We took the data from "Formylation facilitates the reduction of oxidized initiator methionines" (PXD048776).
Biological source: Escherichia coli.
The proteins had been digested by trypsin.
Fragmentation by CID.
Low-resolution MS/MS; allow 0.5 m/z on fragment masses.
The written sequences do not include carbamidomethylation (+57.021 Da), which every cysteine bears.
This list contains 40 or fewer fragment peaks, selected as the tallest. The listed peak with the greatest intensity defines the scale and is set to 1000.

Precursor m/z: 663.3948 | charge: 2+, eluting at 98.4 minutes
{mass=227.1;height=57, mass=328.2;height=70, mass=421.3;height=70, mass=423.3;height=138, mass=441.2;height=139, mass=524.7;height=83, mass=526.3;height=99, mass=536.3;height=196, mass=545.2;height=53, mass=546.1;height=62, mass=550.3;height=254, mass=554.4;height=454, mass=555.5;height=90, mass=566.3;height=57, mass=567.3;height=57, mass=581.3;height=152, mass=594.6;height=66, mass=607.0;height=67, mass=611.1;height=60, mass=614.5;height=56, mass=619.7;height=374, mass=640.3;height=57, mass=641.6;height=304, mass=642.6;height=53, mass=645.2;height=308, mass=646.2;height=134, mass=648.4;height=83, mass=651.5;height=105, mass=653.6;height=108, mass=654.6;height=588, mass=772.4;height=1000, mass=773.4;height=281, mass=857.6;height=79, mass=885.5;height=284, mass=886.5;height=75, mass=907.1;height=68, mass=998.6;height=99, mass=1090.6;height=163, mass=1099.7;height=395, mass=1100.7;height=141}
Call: LITLLPNWIDK
P(correct): 99%
Calculated mass: 1324.7755 Da; Error: -0.3 ppm; Intensity explained: 64%; Cleavages seen: 6 of 10; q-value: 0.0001; Protein match: Uncharacterized protein YffS (yffS, P76550); Taxon: Escherichia coli; Order not shown by the fragments: N7-K11
Annotated peaks:
772.4	y6
654.6	prec-H2O++
554.4	b5
1099.7	y9
885.5	y7
773.4	y6 isotope
550.3	y9++
536.3	b5-H2O
1100.7	y9 isotope
441.2	b4
423.3	b4-H2O
651.5	b6
998.6	y8
555.5	b5 isotope
886.5	y7 isotope
328.2	b3
607.0	y10++
227.1	b2